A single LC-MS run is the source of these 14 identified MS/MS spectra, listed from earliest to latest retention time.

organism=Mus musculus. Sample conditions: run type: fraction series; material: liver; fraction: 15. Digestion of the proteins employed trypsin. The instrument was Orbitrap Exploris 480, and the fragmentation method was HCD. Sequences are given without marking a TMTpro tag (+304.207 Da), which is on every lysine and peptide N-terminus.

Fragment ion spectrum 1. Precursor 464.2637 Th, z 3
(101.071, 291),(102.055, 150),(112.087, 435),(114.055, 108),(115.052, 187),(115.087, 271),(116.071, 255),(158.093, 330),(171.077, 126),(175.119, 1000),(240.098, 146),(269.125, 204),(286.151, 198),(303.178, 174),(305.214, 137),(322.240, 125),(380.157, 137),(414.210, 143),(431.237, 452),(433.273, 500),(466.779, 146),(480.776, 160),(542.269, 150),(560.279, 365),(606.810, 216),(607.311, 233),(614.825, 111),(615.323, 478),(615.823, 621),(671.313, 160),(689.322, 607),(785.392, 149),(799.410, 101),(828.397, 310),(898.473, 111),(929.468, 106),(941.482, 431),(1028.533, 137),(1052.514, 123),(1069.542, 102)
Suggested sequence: QLREEQQR (99%)
Mass error: +3.1 ppm
Assignments:
- y1+, 175.119
- y5+, 689.322
- b1+, 433.273
- y3+, 431.237
- imm R-NH3, 112.087
- y7-NH3+, 941.482
- y4+, 560.279
- y1-NH3+, 158.093
- y6-NH3+, 828.397
- imm Q, 101.071
- y2-NH3+, 286.151
- y2+, 303.178
- b5++, 480.776
- y5-H2O+, 671.313
- y4-H2O+, 542.269
- imm E, 102.055
- y3-NH3+, 414.210
- whole tag, 305.214

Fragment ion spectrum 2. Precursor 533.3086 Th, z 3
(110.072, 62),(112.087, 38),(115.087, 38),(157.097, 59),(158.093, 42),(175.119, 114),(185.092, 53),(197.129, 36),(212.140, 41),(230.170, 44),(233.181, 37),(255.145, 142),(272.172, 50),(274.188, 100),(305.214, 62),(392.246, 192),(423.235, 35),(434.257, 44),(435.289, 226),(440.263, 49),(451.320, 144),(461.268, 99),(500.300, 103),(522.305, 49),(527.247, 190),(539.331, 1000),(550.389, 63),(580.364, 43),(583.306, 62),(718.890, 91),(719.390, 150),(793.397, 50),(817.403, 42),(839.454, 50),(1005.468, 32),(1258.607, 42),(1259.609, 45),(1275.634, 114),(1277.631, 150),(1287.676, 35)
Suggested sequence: EDREALEK (90%)
Mass error: +4.5 ppm
Assignments:
- y1+, 451.320
- whole tag, 305.214
- b1+, 434.257
- y2+, 580.364
- b4-NH3+, 817.403
- imm R-NH3, 112.087

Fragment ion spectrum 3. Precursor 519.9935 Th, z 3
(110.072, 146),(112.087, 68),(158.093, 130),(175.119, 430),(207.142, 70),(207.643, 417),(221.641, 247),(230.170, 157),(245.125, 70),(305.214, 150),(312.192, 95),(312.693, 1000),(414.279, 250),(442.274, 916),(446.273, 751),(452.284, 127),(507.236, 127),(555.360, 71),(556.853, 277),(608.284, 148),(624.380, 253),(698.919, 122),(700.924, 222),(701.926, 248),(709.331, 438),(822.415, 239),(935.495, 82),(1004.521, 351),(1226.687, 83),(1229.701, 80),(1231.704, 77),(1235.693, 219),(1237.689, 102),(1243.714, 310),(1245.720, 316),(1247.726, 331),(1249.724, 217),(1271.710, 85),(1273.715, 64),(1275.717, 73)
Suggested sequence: FLKDLASR (90%)
Mass error: +3.3 ppm
Assignments:
- y4+, 446.273
- y1+, 175.119
- b4++, 556.853
- whole tag, 305.214
- y1-NH3+, 158.093
- b1+, 452.284
- y2-NH3+, 245.125
- imm R-NH3, 112.087

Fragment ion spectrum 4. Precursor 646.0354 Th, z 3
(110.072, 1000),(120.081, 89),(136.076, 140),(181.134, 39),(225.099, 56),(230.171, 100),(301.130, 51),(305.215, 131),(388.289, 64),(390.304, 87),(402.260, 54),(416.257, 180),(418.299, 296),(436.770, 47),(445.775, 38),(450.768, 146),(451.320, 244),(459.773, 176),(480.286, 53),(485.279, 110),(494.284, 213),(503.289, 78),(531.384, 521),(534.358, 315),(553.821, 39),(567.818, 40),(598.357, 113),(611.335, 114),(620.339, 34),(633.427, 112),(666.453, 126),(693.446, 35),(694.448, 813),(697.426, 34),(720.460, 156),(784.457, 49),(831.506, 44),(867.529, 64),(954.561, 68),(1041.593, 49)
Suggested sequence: ILYHSSFSVM[Oxidation]K (99%)
Mass error: +3.0 ppm
Assignments:
- imm H, 110.072
- b3+, 694.448
- b2+, 531.384
- y2-CH4SO+, 534.358
- b1+, 418.299
- y1+, 451.320
- b6-H2O++, 494.284
- b4++, 416.257
- b5++, 459.773
- y4-CH4SO+, 720.460
- b5-H2O++, 450.768
- imm Y, 136.076
- whole tag, 305.215
- a3+, 666.453
- b8-H2O++, 611.335
- y2+, 598.357
- y3-CH4SO+, 633.427
- imm F, 120.081
- a1+, 390.304
- b6++, 503.289
- y6-CH4SO+, 954.561
- y5-CH4SO+, 867.529
- HS internal, 225.099
- YH internal, 301.130
- y7-CH4SO+, 1041.593
- y4+, 784.457
- b4+, 831.506
- b7-H2O++, 567.818
- b8++, 620.339
- y3+, 697.426

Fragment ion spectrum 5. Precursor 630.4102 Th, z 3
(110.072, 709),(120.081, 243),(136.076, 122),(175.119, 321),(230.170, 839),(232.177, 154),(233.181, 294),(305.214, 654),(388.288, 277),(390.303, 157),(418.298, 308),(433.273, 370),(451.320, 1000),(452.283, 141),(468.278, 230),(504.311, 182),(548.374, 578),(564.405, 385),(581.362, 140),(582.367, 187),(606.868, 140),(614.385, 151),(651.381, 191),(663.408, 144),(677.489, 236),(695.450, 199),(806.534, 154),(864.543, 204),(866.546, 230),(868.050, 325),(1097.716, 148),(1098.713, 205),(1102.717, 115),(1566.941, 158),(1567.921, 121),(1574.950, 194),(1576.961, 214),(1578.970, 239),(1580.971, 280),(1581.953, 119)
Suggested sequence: QAFKELLK (99%)
Mass error: +6.4 ppm
Assignments:
- y1+, 451.320
- whole tag, 305.214
- y2+, 564.405
- b1+, 433.273
- imm F, 120.081
- y3+, 677.489
- b3+, 651.381
- b2+, 504.311
- y4+, 806.534
- b6++, 663.408
- b5++, 606.868

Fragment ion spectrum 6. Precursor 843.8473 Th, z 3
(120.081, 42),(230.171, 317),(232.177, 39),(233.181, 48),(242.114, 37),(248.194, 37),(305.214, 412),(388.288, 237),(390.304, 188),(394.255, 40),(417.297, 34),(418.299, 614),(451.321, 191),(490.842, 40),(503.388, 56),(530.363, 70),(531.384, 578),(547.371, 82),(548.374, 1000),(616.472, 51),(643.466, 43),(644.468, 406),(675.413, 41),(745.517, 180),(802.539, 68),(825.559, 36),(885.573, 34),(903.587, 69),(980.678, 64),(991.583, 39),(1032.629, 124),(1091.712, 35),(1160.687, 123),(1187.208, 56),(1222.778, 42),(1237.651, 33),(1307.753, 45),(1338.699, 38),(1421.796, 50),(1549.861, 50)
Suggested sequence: LLITGTEQFNQKPK (99%)
Mass error: +2.1 ppm
Assignments:
- y2+, 548.374
- b1+, 418.299
- b2+, 531.384
- whole tag, 305.214
- b3+, 644.468
- y1+, 451.321
- a1+, 390.304
- b4+, 745.517
- b7+, 1032.629
- b8+, 1160.687
- y2-H2O+, 530.363
- b6+, 903.587
- b5+, 802.539
- y3+, 980.678
- a2+, 503.388
- a3+, 616.472
- b10+, 1421.796
- b11+, 1549.861
- b9+, 1307.753
- y5+, 1222.778
- imm F, 120.081
- NQK internal, 675.413
- y3++, 490.842
- b12++, 991.583
- y4-NH3+, 1091.712
- b6-H2O+, 885.573

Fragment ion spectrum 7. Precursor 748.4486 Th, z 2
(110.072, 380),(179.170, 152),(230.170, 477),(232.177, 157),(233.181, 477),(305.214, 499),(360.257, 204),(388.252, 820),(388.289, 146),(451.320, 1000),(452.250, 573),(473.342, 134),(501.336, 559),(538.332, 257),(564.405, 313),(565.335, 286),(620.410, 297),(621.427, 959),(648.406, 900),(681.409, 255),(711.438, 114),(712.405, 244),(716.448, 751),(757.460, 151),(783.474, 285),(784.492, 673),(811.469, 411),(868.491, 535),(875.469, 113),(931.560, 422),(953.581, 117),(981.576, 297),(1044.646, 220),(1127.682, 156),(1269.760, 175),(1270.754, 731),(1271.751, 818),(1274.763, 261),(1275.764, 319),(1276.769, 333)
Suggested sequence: M[Oxidation]LFYGLK (99%)
Mass error: +4.1 ppm
Assignments:
- y1+, 451.320
- y3+, 621.427
- b3-CH4SO+, 648.406
- p-CH4SO++, 716.448
- y4+, 784.492
- b1+, 452.250
- b2-CH4SO+, 501.336
- b5-CH4SO+, 868.491
- whole tag, 305.214
- y5+, 931.560
- b4-CH4SO+, 811.469
- y2+, 564.405
- b6-CH4SO+, 981.576
- b2+, 565.335
- b3+, 712.405
- y6+, 1044.646
- b4+, 875.469

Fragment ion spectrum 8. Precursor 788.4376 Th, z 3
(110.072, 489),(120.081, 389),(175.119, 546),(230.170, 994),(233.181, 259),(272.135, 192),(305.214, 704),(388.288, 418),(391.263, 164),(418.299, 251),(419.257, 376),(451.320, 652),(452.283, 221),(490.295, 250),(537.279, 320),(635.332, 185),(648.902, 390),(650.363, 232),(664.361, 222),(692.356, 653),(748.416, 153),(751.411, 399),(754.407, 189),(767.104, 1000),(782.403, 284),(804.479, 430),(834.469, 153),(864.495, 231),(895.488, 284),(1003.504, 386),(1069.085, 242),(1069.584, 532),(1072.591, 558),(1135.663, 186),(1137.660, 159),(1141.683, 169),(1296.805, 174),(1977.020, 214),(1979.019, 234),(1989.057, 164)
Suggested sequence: NASDM[Oxidation]IDKLTLTFNR (99%)
Mass error: +4.1 ppm
Assignments:
- p-CH4SO+++, 767.104
- whole tag, 305.214
- b4+, 692.356
- y1+, 175.119
- y6+, 751.411
- y8++, 648.902
- imm F, 120.081
- b7-CH4SO+, 1003.504
- b1+, 419.257
- y4+, 537.279
- b2+, 490.295
- y5+, 650.363
- y7+, 864.495
- a4+, 664.361
- y2-NH3+, 272.135
- y8+, 1296.805
- a1+, 391.263

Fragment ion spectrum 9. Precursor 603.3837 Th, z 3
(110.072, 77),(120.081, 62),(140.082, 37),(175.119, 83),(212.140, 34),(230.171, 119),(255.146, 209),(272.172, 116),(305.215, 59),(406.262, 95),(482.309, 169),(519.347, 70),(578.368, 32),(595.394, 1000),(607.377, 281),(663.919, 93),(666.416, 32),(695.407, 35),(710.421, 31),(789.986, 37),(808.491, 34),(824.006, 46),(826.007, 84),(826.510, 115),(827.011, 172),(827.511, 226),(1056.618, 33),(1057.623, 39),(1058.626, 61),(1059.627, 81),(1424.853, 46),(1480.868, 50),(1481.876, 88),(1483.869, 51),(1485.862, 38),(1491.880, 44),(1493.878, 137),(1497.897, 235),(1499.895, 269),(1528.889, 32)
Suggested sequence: TIFKDLPLPR (99%)
Mass error: +4.2 ppm
Assignments:
- y5+, 595.394
- b5++, 607.377
- y2-NH3+, 255.146
- y4+, 482.309
- y2+, 272.172
- b1+, 406.262
- b6++, 663.919
- y1+, 175.119
- b2+, 519.347
- imm F, 120.081
- whole tag, 305.215
- FKD internal, 695.407
- IFKD internal, 808.491
- y5-NH3+, 578.368
- b3+, 666.416
- y6+, 710.421

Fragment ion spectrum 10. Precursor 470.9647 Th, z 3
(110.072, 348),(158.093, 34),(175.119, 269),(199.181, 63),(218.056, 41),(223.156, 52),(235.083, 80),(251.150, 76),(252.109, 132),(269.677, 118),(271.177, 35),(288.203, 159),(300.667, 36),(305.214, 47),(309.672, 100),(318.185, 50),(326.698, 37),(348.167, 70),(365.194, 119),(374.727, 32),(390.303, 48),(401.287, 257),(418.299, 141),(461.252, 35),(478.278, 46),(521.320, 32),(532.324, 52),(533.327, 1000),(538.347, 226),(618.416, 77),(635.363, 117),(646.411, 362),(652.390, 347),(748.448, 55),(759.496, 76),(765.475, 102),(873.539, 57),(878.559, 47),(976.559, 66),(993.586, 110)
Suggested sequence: IDLLNHLIR (99%)
Mass error: +3.1 ppm
Assignments:
- b2+, 533.327
- b3+, 646.411
- imm H, 110.072
- y5+, 652.390
- y1+, 175.119
- y3+, 401.287
- y4+, 538.347
- y2+, 288.203
- b1+, 418.299
- NH internal, 252.109
- LNH internal, 365.194
- y4++, 269.677
- y5-NH3+, 635.363
- y8+, 993.586
- y6+, 765.475
- a3+, 618.416
- b4+, 759.496
- HL internal, 251.150
- y8-NH3+, 976.559
- b5+, 873.539
- y6-NH3+, 748.448
- HL-CO internal, 223.156
- y5-NH3++, 318.185
- a1+, 390.303
- y7+, 878.559
- whole tag, 305.214
- LLNH internal, 478.278
- y5++, 326.698
- y2-NH3+, 271.177
- y1-NH3+, 158.093
- y6-NH3++, 374.727
- y4-NH3+, 521.320

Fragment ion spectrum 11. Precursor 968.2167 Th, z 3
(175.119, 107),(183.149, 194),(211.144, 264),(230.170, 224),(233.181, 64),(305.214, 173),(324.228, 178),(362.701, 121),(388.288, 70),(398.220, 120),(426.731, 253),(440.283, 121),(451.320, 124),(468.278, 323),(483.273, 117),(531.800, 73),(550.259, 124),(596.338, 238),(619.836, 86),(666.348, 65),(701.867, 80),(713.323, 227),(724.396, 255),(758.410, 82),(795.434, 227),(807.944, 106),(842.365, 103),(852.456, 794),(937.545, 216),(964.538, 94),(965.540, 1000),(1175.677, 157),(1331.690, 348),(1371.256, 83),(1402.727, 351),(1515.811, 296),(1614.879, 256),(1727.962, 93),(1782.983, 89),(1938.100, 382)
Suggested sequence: YQQAGLPLIVLAGKEYGSGSSR (99%)
Mass error: +2.5 ppm
Assignments:
- b6+, 965.540
- b5+, 852.456
- y16+, 1938.100
- y11+, 1402.727
- y10+, 1331.690
- b1+, 468.278
- y12+, 1515.811
- LP internal, 211.144
- y13+, 1614.879
- b3+, 724.396
- b2+, 596.338
- y7+, 713.323
- b4+, 795.434
- a6+, 937.545
- LP-CO internal, 183.149
- LPL internal, 324.228
- whole tag, 305.214
- b8+, 1175.677
- y6+, 550.259
- a1+, 440.283
- y1+, 175.119
- y13++, 807.944
- y8+, 842.365
- y14+, 1727.962
- y12++, 758.410
- y11++, 701.867
- y10++, 666.348

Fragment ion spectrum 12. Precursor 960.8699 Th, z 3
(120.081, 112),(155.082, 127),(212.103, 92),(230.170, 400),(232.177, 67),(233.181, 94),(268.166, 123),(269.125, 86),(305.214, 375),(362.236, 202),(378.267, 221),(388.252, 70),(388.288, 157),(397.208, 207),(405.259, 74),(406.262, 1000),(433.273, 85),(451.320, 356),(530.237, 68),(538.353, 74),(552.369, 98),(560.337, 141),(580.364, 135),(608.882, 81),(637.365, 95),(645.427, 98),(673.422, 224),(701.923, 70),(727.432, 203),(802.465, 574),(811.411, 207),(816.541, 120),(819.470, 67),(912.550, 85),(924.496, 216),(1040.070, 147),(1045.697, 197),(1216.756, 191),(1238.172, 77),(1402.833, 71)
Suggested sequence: TPGLEPNGFNFWGKFEK (99%)
Mass error: +3.0 ppm
Assignments:
- b1+, 406.262
- b5+, 802.465
- whole tag, 305.214
- y1+, 451.320
- b4+, 673.422
- a1+, 378.267
- PGLE internal, 397.208
- y3+, 727.432
- y5+, 1216.756
- y12++, 1040.070
- b3+, 560.337
- y2+, 580.364
- PG internal, 155.082
- PGL internal, 268.166
- imm F, 120.081
- a4+, 645.427
- PN internal, 212.103
- PNG internal, 269.125
- y5++, 608.882
- y16++, 1238.172
- y6+, 1402.833
- y6++, 701.923
- PNGFN internal, 530.237

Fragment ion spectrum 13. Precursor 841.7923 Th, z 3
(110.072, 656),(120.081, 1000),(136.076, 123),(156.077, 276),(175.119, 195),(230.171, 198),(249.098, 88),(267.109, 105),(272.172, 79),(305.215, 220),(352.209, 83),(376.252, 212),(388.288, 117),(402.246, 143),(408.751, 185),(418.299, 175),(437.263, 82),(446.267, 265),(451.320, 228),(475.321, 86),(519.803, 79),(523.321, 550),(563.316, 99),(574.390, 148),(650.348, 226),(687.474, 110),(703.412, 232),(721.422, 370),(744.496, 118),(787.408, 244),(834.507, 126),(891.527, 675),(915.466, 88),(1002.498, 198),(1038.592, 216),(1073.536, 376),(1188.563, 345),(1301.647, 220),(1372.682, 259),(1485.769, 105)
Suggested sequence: AFPTLGFLALDASQHSSLSTR (99%)
Mass error: +3.8 ppm
Assignments:
- imm F, 120.081
- b6+, 891.527
- imm H, 110.072
- b2+, 523.321
- y10+, 1073.536
- b4+, 721.422
- y11+, 1188.563
- y13+, 1372.682
- y7+, 787.408
- b4-H2O+, 703.412
- y6+, 650.348
- whole tag, 305.215
- y12+, 1301.647
- b7+, 1038.592
- b1+, 376.252
- y9+, 1002.498
- y1+, 175.119
- b5+, 834.507
- y14+, 1485.769
- y5+, 563.316
- y8+, 915.466

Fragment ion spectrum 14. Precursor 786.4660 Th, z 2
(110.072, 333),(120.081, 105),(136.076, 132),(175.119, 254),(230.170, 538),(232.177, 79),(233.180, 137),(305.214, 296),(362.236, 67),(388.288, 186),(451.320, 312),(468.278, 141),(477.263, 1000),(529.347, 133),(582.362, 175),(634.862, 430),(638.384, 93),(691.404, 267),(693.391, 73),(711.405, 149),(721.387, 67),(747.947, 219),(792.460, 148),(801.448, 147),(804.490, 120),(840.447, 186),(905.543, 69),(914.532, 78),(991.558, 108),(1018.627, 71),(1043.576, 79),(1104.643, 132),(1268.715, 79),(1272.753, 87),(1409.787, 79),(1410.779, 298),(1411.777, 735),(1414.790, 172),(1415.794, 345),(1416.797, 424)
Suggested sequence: YLGYLEQLLR (99%)
Mass error: +8.3 ppm
Assignments:
- whole tag, 305.214
- y1+, 175.119
- b4+, 801.448
- b1+, 468.278
- y4+, 529.347
- imm Y, 136.076
- y9+, 1104.643
- y8+, 991.558
- b3+, 638.384
- b6+, 1043.576
- b5+, 914.532